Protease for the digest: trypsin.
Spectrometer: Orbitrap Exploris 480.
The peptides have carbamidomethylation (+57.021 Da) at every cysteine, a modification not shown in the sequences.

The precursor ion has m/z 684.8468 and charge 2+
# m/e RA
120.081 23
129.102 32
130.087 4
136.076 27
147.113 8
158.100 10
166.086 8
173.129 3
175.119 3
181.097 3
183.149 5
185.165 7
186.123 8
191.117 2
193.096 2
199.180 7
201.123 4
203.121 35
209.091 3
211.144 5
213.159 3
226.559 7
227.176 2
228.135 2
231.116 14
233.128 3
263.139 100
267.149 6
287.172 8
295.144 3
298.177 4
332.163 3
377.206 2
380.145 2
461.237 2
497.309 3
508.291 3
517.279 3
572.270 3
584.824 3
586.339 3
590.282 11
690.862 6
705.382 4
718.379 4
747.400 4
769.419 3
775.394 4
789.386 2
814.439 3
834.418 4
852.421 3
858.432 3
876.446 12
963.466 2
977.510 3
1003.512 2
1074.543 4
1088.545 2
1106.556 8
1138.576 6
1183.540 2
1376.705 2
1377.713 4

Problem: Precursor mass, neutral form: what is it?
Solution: That works out to 1367.679 Da: (m/z − 1.00728) × 2.

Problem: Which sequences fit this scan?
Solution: MVTGKPLSYEPF
Confidence: secure, 99%

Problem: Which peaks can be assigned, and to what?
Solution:
166.086 y(1)
263.139 y(2)
852.421 y(7)
1138.576 y(10)
231.116 b(2)
332.163 b(3)
517.279 b(5)
977.510 b(9)
1106.556 b(10)
1088.545 b(10)-H2O
203.121 a(2)
173.129 int(VT-CO)
183.149 int(PL-CO)
186.123 int(GK)
201.123 int(VT)
211.144 int(PL)
287.172 int(TGK)
298.177 int(PLS)
380.145 int(SYE)
461.237 int(PLSY)
590.282 int(PLSYE)
120.081 imm. F
136.076 imm. Y

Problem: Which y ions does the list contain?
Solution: y1, y2, y7 and y10.

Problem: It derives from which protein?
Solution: Metal-dependent carboxypeptidase (Ferpe_0864, H9UBT5), residues 462 to 473.